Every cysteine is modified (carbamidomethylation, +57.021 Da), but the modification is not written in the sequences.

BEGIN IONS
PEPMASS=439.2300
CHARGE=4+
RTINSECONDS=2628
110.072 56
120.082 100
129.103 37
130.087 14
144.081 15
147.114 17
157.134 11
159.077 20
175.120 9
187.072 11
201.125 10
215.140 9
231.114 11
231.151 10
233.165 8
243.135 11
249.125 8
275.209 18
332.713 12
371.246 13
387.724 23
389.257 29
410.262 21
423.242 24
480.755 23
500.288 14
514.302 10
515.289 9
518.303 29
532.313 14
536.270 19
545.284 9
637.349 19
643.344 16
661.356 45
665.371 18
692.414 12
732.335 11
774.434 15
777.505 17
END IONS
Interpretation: KFIEFEDALEQEKK [90%]
PTMs: none
Precursor mass error: -1.4 ppm
Explained intensity: 70%
Bond coverage: 10 of 13
From protein: C-Jun-amino-terminal kinase-interacting protein 3 (MAPK8IP3, Q9UPT6)
Observed mass: 1752.891 Da
Order not fixed by the main ion series: K1-I3, Q11-E12
Peak annotations: 147.11 (y1 +K), 275.21 (y2 +K), 532.31 (y4 +QE), 661.36 (y5 +E), 774.43 (y6 +L), 387.72 (y6 2+), 423.24 (y7 2+ +A), 480.76 (y8 2+ +D), 545.28 (y9 2+ +E), 389.26 (b3 +KFI), 518.30 (b4 +E), 665.37 (b5 +F), 129.10 (y1-H2O), 130.09 (y1-NH3), 514.30 (y4-H2O), 515.29 (y4-NH3), 643.34 (y5-H2O), 536.27 (y9-H2O 2+), 371.25 (b3-H2O), 500.29 (b4-H2O), 159.08 (DA-CO internal), 187.07 (DA internal), 215.14 (IE-CO internal), 243.14 (IE internal), 120.08 (imm(F))

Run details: Species sampled: Homo sapiens. The fragmentation method was HCD.